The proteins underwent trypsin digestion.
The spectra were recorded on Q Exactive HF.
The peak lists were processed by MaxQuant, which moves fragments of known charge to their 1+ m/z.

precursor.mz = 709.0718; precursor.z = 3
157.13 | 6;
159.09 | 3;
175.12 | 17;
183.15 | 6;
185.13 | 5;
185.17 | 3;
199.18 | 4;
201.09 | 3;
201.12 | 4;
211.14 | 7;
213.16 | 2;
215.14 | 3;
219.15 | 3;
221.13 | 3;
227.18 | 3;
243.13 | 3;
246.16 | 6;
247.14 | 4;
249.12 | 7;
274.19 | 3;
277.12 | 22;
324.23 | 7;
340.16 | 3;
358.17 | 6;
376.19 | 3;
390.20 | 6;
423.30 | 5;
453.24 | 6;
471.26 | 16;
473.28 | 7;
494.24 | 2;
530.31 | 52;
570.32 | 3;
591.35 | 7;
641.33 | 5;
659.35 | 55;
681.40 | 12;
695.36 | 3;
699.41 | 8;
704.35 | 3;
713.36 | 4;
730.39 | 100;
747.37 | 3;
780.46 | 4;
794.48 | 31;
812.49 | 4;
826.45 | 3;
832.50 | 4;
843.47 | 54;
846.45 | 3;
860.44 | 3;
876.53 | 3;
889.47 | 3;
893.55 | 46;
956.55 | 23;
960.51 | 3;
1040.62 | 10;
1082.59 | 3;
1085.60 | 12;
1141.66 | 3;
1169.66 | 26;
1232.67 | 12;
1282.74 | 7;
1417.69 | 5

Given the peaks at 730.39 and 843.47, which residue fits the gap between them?
A residue mass of 113.08, that of leucine or isoleucine (L/I), matches the observed gap of 113.08.

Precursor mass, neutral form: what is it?
Multiplying (m/z − 1.00728) by 3 gives a neutral mass of 2124.194 Da.

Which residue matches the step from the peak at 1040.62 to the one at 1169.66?
The gap equals 129.04 and corresponds to glutamate (E), which has a residue mass of 129.04.

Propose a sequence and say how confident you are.
DNKLPILVFELLAEGNIAR - 99%

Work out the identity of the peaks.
[(157.13, "int(LA-CO)"), (175.12, "y1"), (183.15, "int(LP-CO)"), (185.13, "int(LA)"), (185.17, "int(LV-CO)"), (199.18, "int(IL-CO)"), (201.09, "int(AE)"), (211.14, "int(LP)"), (213.16, "int(LV)"), (215.14, "int(EL-CO)"), (219.15, "int(VF-CO)"), (227.18, "int(IL)"), (243.13, "int(EL)"), (246.16, "y2"), (247.14, "int(VF)"), (249.12, "int(FE-CO)"), (277.12, "int(FE)"), (324.23, "int(LPI)"), (340.16, "b3-H2O"), (358.17, "b3"), (376.19, "int(VFE)"), (390.20, "int(FEL)"), (423.30, "int(PILV)"), (453.24, "b4-H2O"), (471.26, "b4"), (473.28, "y4"), (530.31, "y5"), (659.35, "y6"), (681.40, "b6"), (699.41, "int(PILVFE)"), (713.36, "y7-NH3"), (730.39, "y7"), (794.48, "b7"), (826.45, "y8-NH3"), (843.47, "y8"), (893.55, "b8"), (956.55, "y9"), (1040.62, "b9"), (1085.60, "y10"), (1141.66, "a10"), (1169.66, "b10"), (1232.67, "y11"), (1282.74, "b11")]

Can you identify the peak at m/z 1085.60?
m/z 1085.60, ion y10, the last 10 residues (ELLAEGNIAR), charge 1+.

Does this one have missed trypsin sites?
n = 1; after K3.

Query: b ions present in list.
b3, b4, b6, b7, b8, b9, b10 and b11.